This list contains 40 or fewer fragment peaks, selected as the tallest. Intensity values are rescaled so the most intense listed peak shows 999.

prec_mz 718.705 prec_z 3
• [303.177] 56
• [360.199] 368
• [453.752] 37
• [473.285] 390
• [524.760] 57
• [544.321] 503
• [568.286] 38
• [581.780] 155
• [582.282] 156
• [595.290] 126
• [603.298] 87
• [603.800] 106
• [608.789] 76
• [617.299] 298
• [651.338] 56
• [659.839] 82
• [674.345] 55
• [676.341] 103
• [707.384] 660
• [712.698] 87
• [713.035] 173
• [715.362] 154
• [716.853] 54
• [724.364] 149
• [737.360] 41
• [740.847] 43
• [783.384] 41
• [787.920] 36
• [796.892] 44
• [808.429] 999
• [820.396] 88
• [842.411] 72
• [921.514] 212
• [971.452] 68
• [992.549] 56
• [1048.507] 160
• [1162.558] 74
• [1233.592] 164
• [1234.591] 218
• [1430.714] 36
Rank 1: VYYHLGSLDNALTYALGAGR
Chance of being right: 0.99
Modifications: none | Explained intensity: 86% | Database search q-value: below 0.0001 | Residues the ladder does not order: V1-L5, G6-S7, L8-D9, A18-R20
Fragment assignments:
  808.429 y8
  707.384 y7
  544.321 y6
  473.285 y5
  360.199 y4
  617.299 b11²⁺
  1234.591 b11+i
  921.514 y9
  713.035 precursor-NH3³⁺
  1233.592 b11
  1048.507 b9
  582.282 b10²⁺+i
  581.780 b10²⁺
  715.362 b6-H2O
  724.364 b13²⁺
  676.341 b5
  820.396 b7
  712.698 precursor-H2O³⁺
  608.789 b11-NH3²⁺
  1162.558 b10
  524.760 b9²⁺
  303.177 y3
  992.549 y10
  796.892 b14-H2O²⁺
  1430.714 b13-NH3
  787.920 y16-NH3²⁺

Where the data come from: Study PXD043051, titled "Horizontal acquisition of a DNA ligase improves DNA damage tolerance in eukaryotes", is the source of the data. The sample analysed here came from Adineta vaga. Sample conditions: material: whole animal soluble protein extract. Protein cleavage by trypsin. The instrument used was timsTOF Pro.